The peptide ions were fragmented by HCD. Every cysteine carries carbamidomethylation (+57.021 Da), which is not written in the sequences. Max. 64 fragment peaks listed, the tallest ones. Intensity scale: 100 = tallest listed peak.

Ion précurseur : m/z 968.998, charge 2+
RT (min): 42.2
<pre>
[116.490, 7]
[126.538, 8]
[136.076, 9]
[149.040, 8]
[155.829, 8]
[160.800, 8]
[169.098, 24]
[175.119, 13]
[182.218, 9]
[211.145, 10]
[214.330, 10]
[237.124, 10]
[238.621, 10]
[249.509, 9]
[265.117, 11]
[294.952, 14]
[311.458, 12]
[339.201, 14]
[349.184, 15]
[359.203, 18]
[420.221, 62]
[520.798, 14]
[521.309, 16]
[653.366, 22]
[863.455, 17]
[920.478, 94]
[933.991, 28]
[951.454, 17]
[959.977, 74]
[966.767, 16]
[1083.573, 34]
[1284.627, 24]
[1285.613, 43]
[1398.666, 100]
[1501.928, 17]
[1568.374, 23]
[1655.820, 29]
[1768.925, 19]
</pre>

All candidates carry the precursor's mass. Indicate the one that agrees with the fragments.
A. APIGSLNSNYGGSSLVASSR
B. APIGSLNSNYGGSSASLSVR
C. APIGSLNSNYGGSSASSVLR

Answer: A
The b and y ion matches total 11 for A, 9 for B and 9 for C.

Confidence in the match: very strong, 99%
Marked peaks: 136.076 (imm Y); 169.098 (b2); 175.119 (y1); 211.145 (internal PI); 339.201 (b4); 349.184 (y3); 420.221 (y4); 521.309 (b6-H2O); 653.366 (b7); 863.455 (y9); 920.478 (y10); 959.977 (precursor-H2O(2+)); 1284.627 (y13); 1398.666 (y14); 1655.820 (y17)